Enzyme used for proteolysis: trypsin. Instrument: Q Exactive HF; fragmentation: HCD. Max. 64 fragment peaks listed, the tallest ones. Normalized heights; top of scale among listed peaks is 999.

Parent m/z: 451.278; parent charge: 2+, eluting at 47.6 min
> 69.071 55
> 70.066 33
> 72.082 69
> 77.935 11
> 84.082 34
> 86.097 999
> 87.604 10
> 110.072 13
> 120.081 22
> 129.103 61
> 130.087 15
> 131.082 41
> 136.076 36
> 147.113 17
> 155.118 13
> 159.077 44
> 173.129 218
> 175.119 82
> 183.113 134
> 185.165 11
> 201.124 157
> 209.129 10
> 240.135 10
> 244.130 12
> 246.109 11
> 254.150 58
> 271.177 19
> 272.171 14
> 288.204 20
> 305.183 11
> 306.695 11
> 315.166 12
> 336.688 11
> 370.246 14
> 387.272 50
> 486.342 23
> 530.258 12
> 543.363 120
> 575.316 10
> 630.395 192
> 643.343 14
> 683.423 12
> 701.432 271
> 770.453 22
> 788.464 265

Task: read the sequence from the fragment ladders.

Neutral precursor mass: 900.541 Da, from m/z 451.278 at charge 2+.

y-ion ladder, read starting at the C-terminus, from H2O plus a proton (19.018):
y1 175.119: +156.101 = R
y2 288.204: +113.085 = L/I
y3 387.272: +99.068 = V
y4 486.342: +99.070 = V
y5 543.363: +57.021 = G
y6 630.395: +87.032 = S
y7 701.432: +71.037 = A
y8 788.464: +87.032 = S
Gap between the last y ion and the whole peptide (MH+): 113.08 = L/I

The matched sequence, ISASGVVLR, has a theoretical mass of 900.539 Da. Caveat: nothing in these steps tells L from I.

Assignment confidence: 0.99
Annotated peaks:
immonium V	72.082
immonium L/I	86.097
int. SA-CO	131.082
int. SA	159.077
a2	173.129
y1	175.119
b2-H2O	183.113
b2	201.124
int. SGV	244.130
int. SAS	246.109
b3-H2O	254.150
y2-NH3	271.177
y2	288.204
y6-H2O++	306.695
int. ASGV	315.166
y3-NH3	370.246
y3	387.272
y4	486.342
y5	543.363
y6	630.395
y7-H2O	683.423
y7	701.432
y8-H2O	770.453
y8	788.464